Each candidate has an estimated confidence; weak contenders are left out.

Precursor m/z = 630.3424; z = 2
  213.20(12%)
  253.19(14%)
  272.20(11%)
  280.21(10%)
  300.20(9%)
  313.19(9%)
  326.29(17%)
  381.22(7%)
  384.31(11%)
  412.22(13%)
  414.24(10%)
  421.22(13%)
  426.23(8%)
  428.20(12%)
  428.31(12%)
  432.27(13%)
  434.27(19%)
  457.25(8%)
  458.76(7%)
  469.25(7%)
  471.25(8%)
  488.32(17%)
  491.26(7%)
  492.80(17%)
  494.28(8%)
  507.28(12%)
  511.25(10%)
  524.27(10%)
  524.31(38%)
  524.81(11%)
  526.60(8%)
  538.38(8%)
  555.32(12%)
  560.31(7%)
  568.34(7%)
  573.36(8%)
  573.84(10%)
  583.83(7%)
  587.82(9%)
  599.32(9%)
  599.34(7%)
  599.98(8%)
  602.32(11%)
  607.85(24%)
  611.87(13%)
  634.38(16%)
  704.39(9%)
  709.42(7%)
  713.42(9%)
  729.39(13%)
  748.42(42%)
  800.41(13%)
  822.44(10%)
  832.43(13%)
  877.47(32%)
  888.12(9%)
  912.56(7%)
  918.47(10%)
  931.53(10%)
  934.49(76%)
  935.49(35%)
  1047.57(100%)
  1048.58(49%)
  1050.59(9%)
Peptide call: LVLGENSLDATK
Match probability: 99%
Theoretical neutral mass: 1258.6769 Da; Share of listed intensity explained: 48%; Source protein: Phosphatidylinositol-3-phosphatase SAC1 (SAC1, P32368); Protein positions: 275-286; Protein's organism: Saccharomyces cerevisiae; Measured neutral mass: 1258.670 Da; Specificity: one end was not made by the enzyme; Residues the ladder does not order: D9-K12
Ion assignments: y4 (434.27), y6 (634.38), y7 (748.42), y8 (877.47), y9 (934.49), y10 (1047.57), y10++ (524.31), y11++ (573.84), b2 (213.20), b3 (326.29), b7 (713.42), y9-H2O++ (458.76), b5-H2O (494.28), y9 isotope (935.49), y10 isotope (1048.58)

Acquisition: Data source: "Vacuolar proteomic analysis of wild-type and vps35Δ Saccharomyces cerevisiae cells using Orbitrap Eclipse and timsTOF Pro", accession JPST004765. Species of origin: Saccharomyces cerevisiae. Sample details: strain: BY4741; material: isolated vacuoles; genotype: wild type; time: stationary phase. The protease used was trypsin. Fragment m/z values are accurate only to about 0.5.